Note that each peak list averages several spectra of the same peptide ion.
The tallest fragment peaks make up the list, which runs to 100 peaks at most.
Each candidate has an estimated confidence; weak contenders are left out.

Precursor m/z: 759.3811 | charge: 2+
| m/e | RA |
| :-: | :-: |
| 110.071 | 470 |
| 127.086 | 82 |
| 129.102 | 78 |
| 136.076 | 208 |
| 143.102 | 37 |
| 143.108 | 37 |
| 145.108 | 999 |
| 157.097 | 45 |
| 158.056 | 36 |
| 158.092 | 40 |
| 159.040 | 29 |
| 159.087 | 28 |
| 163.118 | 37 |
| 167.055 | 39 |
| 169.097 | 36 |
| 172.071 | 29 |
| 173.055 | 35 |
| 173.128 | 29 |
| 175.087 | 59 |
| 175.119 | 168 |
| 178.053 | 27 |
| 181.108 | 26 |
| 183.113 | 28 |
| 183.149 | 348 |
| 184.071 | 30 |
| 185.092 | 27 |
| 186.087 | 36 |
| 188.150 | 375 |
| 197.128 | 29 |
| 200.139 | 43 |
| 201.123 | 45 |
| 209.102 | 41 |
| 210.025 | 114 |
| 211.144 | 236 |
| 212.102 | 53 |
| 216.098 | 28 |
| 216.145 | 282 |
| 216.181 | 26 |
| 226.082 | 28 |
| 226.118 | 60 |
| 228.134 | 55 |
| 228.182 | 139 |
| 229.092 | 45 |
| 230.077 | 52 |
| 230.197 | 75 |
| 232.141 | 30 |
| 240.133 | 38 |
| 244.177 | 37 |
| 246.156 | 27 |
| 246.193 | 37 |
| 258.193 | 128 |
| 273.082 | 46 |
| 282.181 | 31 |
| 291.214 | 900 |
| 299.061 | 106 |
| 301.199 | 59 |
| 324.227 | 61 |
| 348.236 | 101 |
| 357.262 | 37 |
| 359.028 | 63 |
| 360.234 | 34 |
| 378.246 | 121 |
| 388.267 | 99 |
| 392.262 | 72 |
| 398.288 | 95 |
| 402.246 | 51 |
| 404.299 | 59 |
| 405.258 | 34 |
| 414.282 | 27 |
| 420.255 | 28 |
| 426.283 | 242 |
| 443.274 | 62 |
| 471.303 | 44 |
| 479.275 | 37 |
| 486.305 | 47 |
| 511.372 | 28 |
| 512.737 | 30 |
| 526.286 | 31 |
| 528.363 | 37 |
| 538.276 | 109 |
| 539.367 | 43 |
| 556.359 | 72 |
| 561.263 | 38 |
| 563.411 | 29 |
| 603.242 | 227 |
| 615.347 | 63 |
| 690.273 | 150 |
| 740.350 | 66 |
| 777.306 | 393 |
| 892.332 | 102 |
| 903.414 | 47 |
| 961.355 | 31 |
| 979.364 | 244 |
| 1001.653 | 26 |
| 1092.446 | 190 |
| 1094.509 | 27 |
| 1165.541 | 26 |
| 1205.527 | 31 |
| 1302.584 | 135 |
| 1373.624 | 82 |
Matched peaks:
291.214 y1
378.246 y2
538.276 y3
740.350 y4
903.414 y5
258.193 b1
357.262 b2
486.305 b3
615.347 b4
360.234 y2-H2O
230.197 a1
136.076 immonium Y
145.108 whole tag
Shortlist: {"[+144.1021]-IVEEYW[+15.9949]C[+57.0215]SK[+144.1021]": "very strong"}
Mods: an iTRAQ 4-plex tag on the N-terminus, oxidation on W6, carbamidomethylation on C7 and an iTRAQ 4-plex tag on K9; Elemental formula: C63[13C]6H104N14[15N]2O20S; Theoretical neutral mass: 1516.7476 Da; Order taken from the database: none

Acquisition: The sample was obtained from Plasmodium falciparum. Note that fragmentation was by HCD.